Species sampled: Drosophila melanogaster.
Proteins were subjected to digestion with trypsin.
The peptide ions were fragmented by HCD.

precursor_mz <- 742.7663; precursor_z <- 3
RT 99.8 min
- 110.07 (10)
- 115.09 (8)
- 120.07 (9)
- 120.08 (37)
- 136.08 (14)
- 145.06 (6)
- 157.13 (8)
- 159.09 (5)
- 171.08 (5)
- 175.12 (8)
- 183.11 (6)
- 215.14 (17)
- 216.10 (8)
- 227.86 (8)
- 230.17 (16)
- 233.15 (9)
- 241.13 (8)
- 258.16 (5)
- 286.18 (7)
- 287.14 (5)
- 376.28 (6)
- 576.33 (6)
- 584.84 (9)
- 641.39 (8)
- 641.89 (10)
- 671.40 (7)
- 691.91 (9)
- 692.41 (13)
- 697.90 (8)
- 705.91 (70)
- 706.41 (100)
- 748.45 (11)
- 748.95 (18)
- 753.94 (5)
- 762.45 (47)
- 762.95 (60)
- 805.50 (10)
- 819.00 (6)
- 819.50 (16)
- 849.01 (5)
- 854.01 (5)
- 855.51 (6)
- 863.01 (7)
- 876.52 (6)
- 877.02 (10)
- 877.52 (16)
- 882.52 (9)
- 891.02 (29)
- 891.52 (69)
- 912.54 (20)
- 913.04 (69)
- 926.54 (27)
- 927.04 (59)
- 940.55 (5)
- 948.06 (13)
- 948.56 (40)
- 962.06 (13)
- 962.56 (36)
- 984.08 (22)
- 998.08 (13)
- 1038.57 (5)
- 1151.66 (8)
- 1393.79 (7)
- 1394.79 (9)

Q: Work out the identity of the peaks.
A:
b12^2 iso1: 706.41
b12^2: 705.91
b13^2 iso1: 762.95
b13^2: 762.45
b16^2: 891.02
y2-18: 215.14
y17-18^2 iso2: 877.52
b18^2: 962.06
y17-18^2 iso1: 877.02
b11^2 iso1: 641.89
b10^2: 584.84
y2: 233.15
b12-17 iso1: 1394.79
y1: 120.07
b10-17: 1151.66
internal SGA: 216.10
b2-17: 241.13
b11^2: 641.39
y3-18: 286.18
b12-17: 1393.79
b10-17^2: 576.33
b14^2: 819.00
y17-18^2: 876.52
b2: 258.16
internal SGAA: 287.14
b13-17^2: 753.94
b9-17: 1038.57

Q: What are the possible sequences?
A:
* TRQAVITRELIEIISGAAALT, probability 99%